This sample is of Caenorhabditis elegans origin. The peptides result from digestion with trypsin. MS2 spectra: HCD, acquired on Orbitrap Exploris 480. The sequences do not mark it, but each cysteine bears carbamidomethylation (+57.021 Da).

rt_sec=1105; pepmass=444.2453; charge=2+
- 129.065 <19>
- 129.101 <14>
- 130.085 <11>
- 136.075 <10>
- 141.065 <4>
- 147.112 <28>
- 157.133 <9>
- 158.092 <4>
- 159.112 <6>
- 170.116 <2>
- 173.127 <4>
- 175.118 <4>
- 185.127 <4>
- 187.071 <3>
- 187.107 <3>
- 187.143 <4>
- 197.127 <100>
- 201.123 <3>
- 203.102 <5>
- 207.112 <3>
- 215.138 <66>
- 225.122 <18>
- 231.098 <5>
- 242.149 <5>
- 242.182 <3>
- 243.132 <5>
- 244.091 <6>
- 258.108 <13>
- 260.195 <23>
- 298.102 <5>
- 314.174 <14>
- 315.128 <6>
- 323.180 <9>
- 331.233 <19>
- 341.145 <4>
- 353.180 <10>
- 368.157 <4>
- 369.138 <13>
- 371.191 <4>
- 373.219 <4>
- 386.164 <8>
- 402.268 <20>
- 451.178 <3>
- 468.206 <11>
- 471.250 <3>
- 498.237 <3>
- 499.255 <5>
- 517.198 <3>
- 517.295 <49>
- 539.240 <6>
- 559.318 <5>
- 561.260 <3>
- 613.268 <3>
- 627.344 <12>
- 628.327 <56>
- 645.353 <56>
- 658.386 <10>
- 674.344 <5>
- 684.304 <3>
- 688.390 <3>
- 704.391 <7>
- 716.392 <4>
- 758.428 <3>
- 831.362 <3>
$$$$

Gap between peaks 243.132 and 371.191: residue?
The match is glutamine (Q): gap 128.059, residue mass 128.059.

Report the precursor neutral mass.
That works out to 886.476 Da: (m/z − 1.00728) × 2.

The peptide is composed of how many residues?
Residue count: 8.

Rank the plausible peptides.
EIQDAALK
P(correct): 99%
Other contenders: n/a

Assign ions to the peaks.
147.112 (y1), 260.195 (y2), 331.233 (y3), 402.268 (y4), 517.295 (y5), 645.353 (y6), 323.180 (y6++), 243.132 (b2), 371.191 (b3), 129.101 (y1-H2O), 130.085 (y1-NH3), 627.344 (y6-H2O), 628.327 (y6-NH3), 314.174 (y6-H2O++), 225.122 (b2-H2O), 353.180 (b3-H2O), 468.206 (b4-H2O), 539.240 (b5-H2O), 215.138 (a2), 157.133 (int(AL-CO)), 185.127 (int(AL)), 187.071 (int(DA)), 242.149 (int(IQ)), 244.091 (int(QD)), 258.108 (int(DAA)), 315.128 (int(QDA)), 386.164 (int(QDAA))

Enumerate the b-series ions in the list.
b2 and b3.

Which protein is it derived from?
Probable medium-chain specific acyl-CoA dehydrogenase 10, mitochondrial (acdh-10, Q22347), residues 37 to 44.

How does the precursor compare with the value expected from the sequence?
The expected m/z is 444.2453, making the error +0.1 ppm.